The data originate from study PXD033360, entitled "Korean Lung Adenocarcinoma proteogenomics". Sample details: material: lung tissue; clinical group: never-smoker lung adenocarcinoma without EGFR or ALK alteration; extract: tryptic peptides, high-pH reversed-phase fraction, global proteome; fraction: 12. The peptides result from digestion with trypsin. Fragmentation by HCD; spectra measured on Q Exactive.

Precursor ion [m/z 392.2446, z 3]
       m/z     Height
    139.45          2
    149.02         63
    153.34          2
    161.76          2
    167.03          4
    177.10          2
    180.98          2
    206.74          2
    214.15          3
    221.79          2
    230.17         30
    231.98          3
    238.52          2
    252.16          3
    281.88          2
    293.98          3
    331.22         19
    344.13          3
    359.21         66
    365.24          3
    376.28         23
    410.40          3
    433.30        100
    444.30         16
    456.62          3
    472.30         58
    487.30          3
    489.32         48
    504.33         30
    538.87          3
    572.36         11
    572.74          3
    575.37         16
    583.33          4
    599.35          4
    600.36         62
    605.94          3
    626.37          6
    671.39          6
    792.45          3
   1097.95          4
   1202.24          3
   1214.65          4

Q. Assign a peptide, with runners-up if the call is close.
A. [TMT6plex]-ELQAAGK[TMT6plex] - firm, 99%

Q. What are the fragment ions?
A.
y1 376.28
y2 433.30
y3 504.33
y4 575.37
b1 359.21
b2 472.30
b3 600.36
b4 671.39
b3-NH3 583.33
a1 331.22
a2 444.30
a3 572.36
whole tag 230.17

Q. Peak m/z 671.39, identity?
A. mz=671.39; ion=b4; description=the first 4 residues (ELQA), charge 1+

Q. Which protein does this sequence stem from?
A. Glucose-6-phosphate isomerase (GPI, P06744), residues 448 to 454.

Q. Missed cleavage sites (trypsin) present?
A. None were missed.

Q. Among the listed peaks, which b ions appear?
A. b1, b2, b3 and b4.